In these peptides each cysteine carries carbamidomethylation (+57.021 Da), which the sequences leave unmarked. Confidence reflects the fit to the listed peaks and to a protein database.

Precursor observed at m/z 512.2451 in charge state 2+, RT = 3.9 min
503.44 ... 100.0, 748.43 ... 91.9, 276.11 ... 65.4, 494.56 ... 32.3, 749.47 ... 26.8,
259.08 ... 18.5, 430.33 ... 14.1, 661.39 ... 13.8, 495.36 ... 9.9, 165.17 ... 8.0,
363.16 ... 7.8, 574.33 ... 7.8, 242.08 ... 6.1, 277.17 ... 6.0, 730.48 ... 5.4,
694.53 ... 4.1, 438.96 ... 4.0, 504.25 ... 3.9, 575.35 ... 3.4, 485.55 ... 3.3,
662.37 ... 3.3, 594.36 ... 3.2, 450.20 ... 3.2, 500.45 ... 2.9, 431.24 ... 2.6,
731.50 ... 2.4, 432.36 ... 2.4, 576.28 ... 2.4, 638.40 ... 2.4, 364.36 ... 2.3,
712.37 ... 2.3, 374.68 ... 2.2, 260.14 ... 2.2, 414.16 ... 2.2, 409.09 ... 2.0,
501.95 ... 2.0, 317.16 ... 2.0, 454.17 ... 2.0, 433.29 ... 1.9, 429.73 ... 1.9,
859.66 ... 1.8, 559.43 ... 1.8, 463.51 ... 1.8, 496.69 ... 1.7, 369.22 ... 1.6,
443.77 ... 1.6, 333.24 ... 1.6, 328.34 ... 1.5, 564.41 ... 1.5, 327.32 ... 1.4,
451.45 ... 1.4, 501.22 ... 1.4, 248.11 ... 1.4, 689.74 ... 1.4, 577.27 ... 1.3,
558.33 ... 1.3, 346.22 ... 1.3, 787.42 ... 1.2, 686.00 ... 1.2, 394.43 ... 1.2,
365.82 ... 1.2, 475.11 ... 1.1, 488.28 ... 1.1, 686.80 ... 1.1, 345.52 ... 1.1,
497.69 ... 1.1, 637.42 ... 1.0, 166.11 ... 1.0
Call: FQSSGSPGTR, 0.99
Elemental formula: C42H66N14O16; Precursor error: -2.4 ppm; Matched intensity: 67%; Bond coverage: 4 of 9; Protein: Uncharacterized protein (Tb11.02.3230, Q385L5); Protein positions: 53-62; Organism: Trypanosoma brucei; Observed mass: 1022.476 Da; Order not fixed by the main ion series: F1-Q2, G5-S6, P7-R10
Peaks accounted for: 430.33: y4 | 574.33: y6 | 661.39: y7 | 748.43: y8 | 374.68: y8^2 | 363.16: b3 | 450.20: b4 | 594.36: b6 | 276.11: y2 or b2 | 503.44: prec-18^2 | 364.36: b3 13C | 431.24: y4 13C | 575.35: y6 13C | 662.37: y7 13C | 749.47: y8 13C

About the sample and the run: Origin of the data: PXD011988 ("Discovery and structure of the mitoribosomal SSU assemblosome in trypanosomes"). The origin of the sample is Trypanosoma brucei brucei TREU927. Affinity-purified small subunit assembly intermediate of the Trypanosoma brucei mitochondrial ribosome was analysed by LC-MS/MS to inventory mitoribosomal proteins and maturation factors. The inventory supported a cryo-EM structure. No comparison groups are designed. Experimental condition: strain: TREU927; material: affinity-purified mitoribosomal small subunit assembly intermediate. Protease: trypsin. The measurements were made on LTQ Orbitrap Elite. Fragment m/z values are accurate only to about 0.5.